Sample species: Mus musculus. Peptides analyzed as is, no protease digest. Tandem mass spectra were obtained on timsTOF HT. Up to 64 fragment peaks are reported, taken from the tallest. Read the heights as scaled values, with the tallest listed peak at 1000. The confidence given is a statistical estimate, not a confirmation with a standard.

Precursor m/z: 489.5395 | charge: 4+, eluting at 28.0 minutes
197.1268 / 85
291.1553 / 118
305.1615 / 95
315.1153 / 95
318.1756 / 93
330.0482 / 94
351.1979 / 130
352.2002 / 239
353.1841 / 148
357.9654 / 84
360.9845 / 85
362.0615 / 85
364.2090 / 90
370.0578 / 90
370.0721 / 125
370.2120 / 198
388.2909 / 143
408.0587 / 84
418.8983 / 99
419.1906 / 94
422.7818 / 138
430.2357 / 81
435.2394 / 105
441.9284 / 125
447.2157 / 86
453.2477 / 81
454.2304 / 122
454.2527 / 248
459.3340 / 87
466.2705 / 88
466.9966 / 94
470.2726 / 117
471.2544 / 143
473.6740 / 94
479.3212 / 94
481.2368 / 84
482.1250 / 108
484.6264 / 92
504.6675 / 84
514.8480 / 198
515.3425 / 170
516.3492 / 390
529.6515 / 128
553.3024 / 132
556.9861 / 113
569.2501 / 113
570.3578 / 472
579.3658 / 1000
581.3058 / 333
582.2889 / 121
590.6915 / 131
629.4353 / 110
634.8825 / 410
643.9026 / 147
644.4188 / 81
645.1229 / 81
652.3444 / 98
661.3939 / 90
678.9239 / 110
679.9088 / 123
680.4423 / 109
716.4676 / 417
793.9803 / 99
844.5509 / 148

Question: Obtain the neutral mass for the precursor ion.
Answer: 1954.129 Da, which is the difference m/z − 1.00728 multiplied by 4.

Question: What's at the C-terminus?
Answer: Lysine, symbol K.

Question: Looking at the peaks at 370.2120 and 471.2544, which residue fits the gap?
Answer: Gap 101.0424: threonine (T), residue mass 101.0477.

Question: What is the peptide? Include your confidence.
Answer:
1) QQLTQAQEALKSLGALKK (0.99)

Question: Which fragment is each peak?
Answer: 352.20: b3-H2O, 353.18: b3-NH3, 370.21: b3, 388.29: y3, 422.78: y8²⁺, 453.25: b4-H2O, 454.23: b4-NH3, 459.33: y4, 471.25: b4, 479.32: y9²⁺, 514.85: y10²⁺, 516.35: y5, 570.36: y11-H2O²⁺, 579.37: y11²⁺, 581.31: b5-H2O, 582.29: b5-NH3, 629.44: y6, 634.88: y12-NH3²⁺, 652.34: b6-H2O, 678.92: y13²⁺, 716.47: y7, 844.55: y8

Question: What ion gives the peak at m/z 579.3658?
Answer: The ion observed at m/z 579.3658 is y11²⁺. It represents the last 11 residues (EALKSLGALKK), charge 2+.

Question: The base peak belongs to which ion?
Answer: The signal at m/z 579.3658 is annotated y11²⁺: the last 11 residues (EALKSLGALKK), charge 2+.

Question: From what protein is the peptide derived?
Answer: Transducin beta-like protein 2 (Tbl2, Q9R099), residues 425 to 442.

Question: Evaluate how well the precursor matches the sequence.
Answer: The error is +4.0 ppm, given a calculated m/z of 489.5376.